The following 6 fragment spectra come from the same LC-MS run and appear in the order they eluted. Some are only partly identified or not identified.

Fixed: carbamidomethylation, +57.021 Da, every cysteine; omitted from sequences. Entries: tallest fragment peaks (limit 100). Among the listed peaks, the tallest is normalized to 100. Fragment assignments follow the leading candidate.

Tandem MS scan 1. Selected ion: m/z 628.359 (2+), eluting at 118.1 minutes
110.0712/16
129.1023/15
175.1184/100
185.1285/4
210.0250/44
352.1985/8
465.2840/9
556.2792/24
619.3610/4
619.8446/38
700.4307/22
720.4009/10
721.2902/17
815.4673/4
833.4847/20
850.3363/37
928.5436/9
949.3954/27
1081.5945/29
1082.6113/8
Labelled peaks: 175.1184 -> y1, 700.4307 -> y6, 815.4673 -> y7, 928.5436 -> y8, 556.2792 -> b5, 1081.5945 -> b10, 619.8446 -> p-NH3^2, 185.1285 -> internal AI
Candidate: NGRIDAILIDR
Assignment confidence: highly likely
Share of listed intensity explained: 52% | Source protein: Periplasmic cystine-binding protein (fliY, Q88RA6)
Another precursor seems to contribute: ITHLPTGIVVECQEER (3+), giving 352.1985 -> b3, 720.4009 -> b7, 721.2902 -> y5, 833.4847 -> b8, 850.3363 -> y6, 949.3954 -> y7

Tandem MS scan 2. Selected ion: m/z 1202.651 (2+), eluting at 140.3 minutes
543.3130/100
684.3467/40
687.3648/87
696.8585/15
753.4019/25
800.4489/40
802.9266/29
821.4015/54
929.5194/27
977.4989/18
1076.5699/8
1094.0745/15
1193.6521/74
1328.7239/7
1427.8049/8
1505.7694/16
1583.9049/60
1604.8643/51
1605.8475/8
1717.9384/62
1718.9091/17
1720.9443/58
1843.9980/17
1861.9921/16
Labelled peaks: 543.3130 -> y5, 687.3648 -> y7, 800.4489 -> y8, 1328.7239 -> y14, 1427.8049 -> y15, 1583.9049 -> y17, 1720.9443 -> y18, 929.5194 -> y19^2, 684.3467 -> b7, 821.4015 -> b8, 977.4989 -> b10, 1076.5699 -> b11, 696.8585 -> b15^2, 1505.7694 -> b16, 753.4019 -> b16^2, 1604.8643 -> b17, 802.9266 -> b17^2, 1717.9384 -> b18, 1861.9921 -> b20, 1094.0745 -> b23^2, 1843.9980 -> b20-H2O, 1193.6521 -> p-H2O^2
Candidate: TGGAFLHHGVVTSGALVIGSPVEAK
Assignment confidence: highly likely
Share of listed intensity explained: 97% | Source protein: Alanine--tRNA ligase (alaS, Q88EI8)

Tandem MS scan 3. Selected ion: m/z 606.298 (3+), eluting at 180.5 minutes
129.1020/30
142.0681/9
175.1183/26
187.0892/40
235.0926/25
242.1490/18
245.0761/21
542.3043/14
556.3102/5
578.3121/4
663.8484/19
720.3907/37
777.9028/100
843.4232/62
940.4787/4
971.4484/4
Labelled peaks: 175.1183 -> y1, 542.3043 -> y8^2, 663.8484 -> y10^2, 720.3907 -> y11^2, 777.9028 -> y12^2, 843.4232 -> y13^2, 245.0761 -> b2-H2O, 235.0926 -> a2
Candidate: MMDINEIREYLPHR
Assignment confidence: highly likely
Share of listed intensity explained: 73% | Source protein: 3-hydroxyacyl-[acyl-carrier-protein] dehydratase FabZ (fabZ, Q88MG9)

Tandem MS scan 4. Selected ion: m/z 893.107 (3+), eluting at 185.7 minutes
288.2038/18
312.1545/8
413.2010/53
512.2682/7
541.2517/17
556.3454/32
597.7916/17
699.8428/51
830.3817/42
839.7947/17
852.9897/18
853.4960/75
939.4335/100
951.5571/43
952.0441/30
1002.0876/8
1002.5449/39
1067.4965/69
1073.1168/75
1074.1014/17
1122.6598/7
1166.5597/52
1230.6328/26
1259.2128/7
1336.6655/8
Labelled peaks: 288.2038 -> y2, 413.2010 -> y6^2, 1067.4965 -> y9, 1166.5597 -> y10, 1336.6655 -> y12, 939.4335 -> b9, 541.2517 -> b11^2, 597.7916 -> b12^2, 699.8428 -> b14^2
Candidate: SKNAHADNTAALFGIVQGGMYQDLR
Assignment confidence: highly likely
Share of listed intensity explained: 46% | Source protein: Queuine tRNA-ribosyltransferase (tgt, Q88PL7)

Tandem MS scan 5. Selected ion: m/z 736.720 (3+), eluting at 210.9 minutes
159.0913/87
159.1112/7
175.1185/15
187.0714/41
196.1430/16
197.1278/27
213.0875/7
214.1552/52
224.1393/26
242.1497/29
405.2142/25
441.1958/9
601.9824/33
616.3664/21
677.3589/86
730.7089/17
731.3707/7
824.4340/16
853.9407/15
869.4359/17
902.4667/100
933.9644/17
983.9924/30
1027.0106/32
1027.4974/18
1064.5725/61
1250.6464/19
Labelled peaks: 175.1185 -> y1, 677.3589 -> y5, 1064.5725 -> y9, 1250.6464 -> y10, 853.9407 -> y14^2, 902.4667 -> y15^2, 601.9824 -> y15^3, 983.9924 -> y16^2, 242.1497 -> b2, 405.2142 -> b3, 731.3707 -> y12-NH3^2, 224.1393 -> b2-H2O, 214.1552 -> a2, 730.7089 -> p-H2O^3, 213.0875 -> internal PD, 441.1958 -> internal PDLD, 159.0913 -> immonium W
Candidate: QLYPDLDLWSTAKPYLER
Assignment confidence: highly likely
Share of listed intensity explained: 74% | Source protein: Probable protein kinase UbiB (ubiB, A5WA47)

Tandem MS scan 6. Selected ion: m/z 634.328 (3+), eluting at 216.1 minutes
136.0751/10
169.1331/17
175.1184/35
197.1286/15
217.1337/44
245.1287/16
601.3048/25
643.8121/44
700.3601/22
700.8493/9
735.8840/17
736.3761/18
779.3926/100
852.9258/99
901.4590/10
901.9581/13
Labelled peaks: 175.1184 -> y1, 643.8121 -> y10^2, 700.3601 -> y11^2, 735.8840 -> y12^2, 779.3926 -> y13^2, 852.9258 -> y14^2, 901.4590 -> y15^2, 601.3048 -> y15^3, 197.1286 -> b2, 169.1331 -> a2, 217.1337 -> internal PF-CO, 245.1287 -> internal PF, 136.0751 -> immonium Y, 901.9581 -> y15^2 iso1
Candidate: VPFSAIGAWYYSLRDR
Assignment confidence: about even
Runners-up: VPFSALGAWYYSLRDR (about even)
I/L variants: identical fragment masses.

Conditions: organism=Pseudomonas putida KT2440. The proteins were cleaved with trypsin. The spectra were recorded on LTQ Orbitrap XL.